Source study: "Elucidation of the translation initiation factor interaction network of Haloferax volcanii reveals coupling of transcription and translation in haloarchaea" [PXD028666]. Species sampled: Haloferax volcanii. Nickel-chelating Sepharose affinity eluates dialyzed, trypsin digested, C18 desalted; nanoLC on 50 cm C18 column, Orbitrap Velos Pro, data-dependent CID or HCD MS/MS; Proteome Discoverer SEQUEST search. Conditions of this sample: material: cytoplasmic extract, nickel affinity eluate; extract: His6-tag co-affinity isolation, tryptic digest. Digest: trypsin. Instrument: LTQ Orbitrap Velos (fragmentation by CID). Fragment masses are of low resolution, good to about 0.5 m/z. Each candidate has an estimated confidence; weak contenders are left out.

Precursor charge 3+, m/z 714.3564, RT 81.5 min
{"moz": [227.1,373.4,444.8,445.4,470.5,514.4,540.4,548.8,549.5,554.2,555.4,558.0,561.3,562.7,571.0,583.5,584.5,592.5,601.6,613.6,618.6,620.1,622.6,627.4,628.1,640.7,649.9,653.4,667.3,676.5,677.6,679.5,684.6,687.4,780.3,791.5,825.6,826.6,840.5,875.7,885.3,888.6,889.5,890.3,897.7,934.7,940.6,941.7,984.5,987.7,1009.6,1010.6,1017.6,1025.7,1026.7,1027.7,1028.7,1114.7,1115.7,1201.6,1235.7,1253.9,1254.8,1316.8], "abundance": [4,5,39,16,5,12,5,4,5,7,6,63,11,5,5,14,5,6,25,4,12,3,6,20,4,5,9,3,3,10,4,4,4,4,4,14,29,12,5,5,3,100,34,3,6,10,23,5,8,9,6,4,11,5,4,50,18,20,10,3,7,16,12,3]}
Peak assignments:
373.4 y3 +VVR
561.3 y5 +GM
791.5 y7 +DD
888.6 y8 +P
444.8 y8^2
1017.6 y9 +E
1114.7 y10 +P
558.0 y10^2
1201.6 y11 +S
601.6 y11^2
470.5 b4
583.5 b5 +L
825.6 b7 +EI
940.6 b8 +D
1027.7 b9 +S
514.4 b9^2
1253.9 b11 +PE
627.4 b11^2
934.7 b17^2
548.8 y10-H2O^2
592.5 y11-H2O^2
649.9 y12-H2O^2
1235.7 b11-H2O
618.6 b11-H2O^2
684.6 a6
584.5 b5+i
826.6 b7+i
889.5 y8+i
941.7 b8+i
1028.7 b9+i
1115.7 y10+i
1254.8 b11+i
Proposed peptides:
  LREALEIDSPEPDDGMVVR | very strong
Chemical formula: C90H149N25O33S
Error: +0.2 ppm
Cleavages seen: 11 of 18
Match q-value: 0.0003
Stretches of unproven order: L1-A4, E6-I7, G15-M16, V18-R19